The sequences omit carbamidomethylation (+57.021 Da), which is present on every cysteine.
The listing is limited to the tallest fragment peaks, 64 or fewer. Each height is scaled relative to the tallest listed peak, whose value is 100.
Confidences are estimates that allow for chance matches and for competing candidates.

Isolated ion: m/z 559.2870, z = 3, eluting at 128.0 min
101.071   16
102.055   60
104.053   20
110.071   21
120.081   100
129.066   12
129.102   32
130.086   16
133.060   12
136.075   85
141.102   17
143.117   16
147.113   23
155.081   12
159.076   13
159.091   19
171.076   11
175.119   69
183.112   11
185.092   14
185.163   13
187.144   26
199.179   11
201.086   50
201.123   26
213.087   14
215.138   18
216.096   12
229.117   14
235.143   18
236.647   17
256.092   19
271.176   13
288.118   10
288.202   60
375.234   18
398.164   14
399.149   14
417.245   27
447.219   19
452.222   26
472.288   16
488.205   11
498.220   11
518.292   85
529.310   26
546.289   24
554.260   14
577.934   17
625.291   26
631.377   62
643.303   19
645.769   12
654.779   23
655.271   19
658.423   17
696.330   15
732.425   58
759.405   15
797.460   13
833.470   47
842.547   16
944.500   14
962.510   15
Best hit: QSAEVGAAETTLTELR
Match confidence: very strong
Formula: C69H118N20O28 | Share of listed intensity explained: 41% | Source protein: Keratin, type I cytoskeletal 18 (KRT18, P05783) | Position in protein: 285-300 | Species: Homo sapiens
Fragment annotation: 101.07 is a1 | 102.06 is Imm-E | 175.12 is y1 | 216.10 is b2 | 271.18 is y2-NH3 | 288.12 is internal SAE | 288.20 is y2 | 398.16 is b4-H2O | 399.15 is b4-NH3 | 417.25 is y3 | 498.22 is b5-NH3 | 518.29 is y4 | 554.26 is b6-H2O | 625.29 is b7-H2O | 631.38 is y5 | 643.30 is b7 | 696.33 is b8-H2O | 732.43 is y6 | 833.47 is y7 | 944.50 is y8-H2O | 962.51 is y8

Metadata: Sample species: Homo sapiens. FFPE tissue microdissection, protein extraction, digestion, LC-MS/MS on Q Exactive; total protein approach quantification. Sample details: material: colorectal tissue, microdissected cells (FFPE); clinical group: cancer. Ions fragmented via HCD.